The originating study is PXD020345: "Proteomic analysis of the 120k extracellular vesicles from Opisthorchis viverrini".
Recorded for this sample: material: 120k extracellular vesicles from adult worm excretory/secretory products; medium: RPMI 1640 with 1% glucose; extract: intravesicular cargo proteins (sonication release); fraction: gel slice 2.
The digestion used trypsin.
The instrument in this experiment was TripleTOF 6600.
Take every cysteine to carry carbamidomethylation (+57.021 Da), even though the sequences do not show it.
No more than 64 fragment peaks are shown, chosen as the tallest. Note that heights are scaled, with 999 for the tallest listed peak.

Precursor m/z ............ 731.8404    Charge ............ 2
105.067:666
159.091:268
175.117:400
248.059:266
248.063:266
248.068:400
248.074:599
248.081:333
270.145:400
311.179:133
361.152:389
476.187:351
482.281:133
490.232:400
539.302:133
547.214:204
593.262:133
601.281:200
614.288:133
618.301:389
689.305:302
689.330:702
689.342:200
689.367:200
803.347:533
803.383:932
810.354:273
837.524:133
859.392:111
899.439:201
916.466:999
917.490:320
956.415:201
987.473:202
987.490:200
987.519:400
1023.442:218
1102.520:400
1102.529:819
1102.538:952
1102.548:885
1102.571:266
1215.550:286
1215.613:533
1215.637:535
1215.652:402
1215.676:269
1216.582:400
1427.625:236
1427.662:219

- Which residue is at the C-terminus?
  Arginine, i.e. R.

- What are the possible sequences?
  SCLDALNAQWER 99%

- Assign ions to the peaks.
  175.12	y1
490.23	y3
618.30	y4
689.34	y5
803.38	y6
916.47	y7
987.49	y8
1102.53	y9
1215.61	y10
248.07	b2
361.15	b3
476.19	b4
547.21	b5
601.28	y4-NH3
899.44	y7-NH3
956.42	b9-NH3
159.09	imm. W

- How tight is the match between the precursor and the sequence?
  Computed m/z 731.8408, giving -0.6 ppm error.